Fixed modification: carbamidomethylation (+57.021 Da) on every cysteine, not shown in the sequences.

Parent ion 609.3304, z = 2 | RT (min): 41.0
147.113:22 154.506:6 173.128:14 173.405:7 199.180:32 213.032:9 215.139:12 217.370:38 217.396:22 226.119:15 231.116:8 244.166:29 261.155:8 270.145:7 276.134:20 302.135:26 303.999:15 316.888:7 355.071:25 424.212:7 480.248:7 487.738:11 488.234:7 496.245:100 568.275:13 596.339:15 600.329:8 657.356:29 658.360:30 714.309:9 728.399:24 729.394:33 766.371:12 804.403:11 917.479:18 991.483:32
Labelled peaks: y1 +K (147.113); y2 +N (261.155); y6 (766.371); y8 +PQ (991.483); y8++ (496.245); a2 (199.180); p-H2O++ (600.329); int. PQENV (568.275)
Candidate peptides:
1. LLPQENVYNK: confident
Modified residues: none; Molecular formula: C55H88N14O17; Calculated monoisotopic mass: 1216.6452 Da; Cleavages seen: 4 of 9; Protein: BBSome complex member BBS5 (BBS5, A0AAF6DLZ6); Protein's organism: Bos taurus; Observed mass: 1216.646 Da; Order taken from the database: P3-Q4, E5-Y8

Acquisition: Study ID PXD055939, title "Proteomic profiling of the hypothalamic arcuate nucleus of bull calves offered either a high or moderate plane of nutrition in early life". Sample: Bos taurus. Recorded for this sample: material: hypothalamic arcuate nucleus. Proteins were proteolysed with trypsin. Fragment spectra were generated by HCD and measured on Q Exactive HF.